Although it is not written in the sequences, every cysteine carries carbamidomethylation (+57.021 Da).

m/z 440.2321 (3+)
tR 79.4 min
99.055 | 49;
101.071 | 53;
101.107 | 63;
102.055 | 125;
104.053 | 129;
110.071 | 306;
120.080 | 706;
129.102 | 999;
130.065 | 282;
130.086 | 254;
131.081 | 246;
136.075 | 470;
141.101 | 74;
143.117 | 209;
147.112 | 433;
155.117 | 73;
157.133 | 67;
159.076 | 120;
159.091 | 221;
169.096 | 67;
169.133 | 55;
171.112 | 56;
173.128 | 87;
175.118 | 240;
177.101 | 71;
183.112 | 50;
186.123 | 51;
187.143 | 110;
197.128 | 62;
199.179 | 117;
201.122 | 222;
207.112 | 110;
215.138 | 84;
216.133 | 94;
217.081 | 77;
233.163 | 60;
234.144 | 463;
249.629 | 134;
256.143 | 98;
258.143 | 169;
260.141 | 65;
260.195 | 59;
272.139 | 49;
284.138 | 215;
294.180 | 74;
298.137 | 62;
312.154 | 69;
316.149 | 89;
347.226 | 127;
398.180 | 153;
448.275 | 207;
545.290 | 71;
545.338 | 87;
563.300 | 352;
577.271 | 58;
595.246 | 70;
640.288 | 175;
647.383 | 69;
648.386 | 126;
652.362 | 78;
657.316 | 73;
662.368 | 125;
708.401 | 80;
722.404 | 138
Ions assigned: y1 +K (147.11); y2 +S (234.14); y3 +L (347.23); y4 +T (448.28); y5 +D (563.30); y6 +V (662.37); b2 +KM (260.14); b4^2 +PW (272.14); b5 +N (657.32); y1-H2O (129.10); y1-NH3 (130.09); y2-H2O (216.13); y5-H2O (545.29); b5-NH3 (640.29); a1 (101.11); int. VDT-H2O (298.14); int. VDT (316.15); int. PWN (398.18); imm. M (104.05); imm. W (159.09)
Putative peptide: KMPWNVDTLSK [99%]
PTMs: none
Formula: C59H95N15O17S
Cleavages seen: 8 of 10
Source protein: Hsp90 co-chaperone Cdc37 (CDC37, A0A671V4U5)
Location: 116-126
Protein's organism: Sparus aurata
Precursor neutral mass: 1317.674 Da
Order not shown by the fragments: K1-M2, P3-W4

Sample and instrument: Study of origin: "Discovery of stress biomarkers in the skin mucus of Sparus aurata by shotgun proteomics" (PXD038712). Taxonomy: Sparus aurata. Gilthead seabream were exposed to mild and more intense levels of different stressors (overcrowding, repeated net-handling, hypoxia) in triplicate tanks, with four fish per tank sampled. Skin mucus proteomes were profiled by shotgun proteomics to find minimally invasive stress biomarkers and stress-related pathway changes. Sample details: material: skin mucus; treatment: hypoxia. Proteins were cut into peptides with trypsin. The peptides were measured on Q Exactive.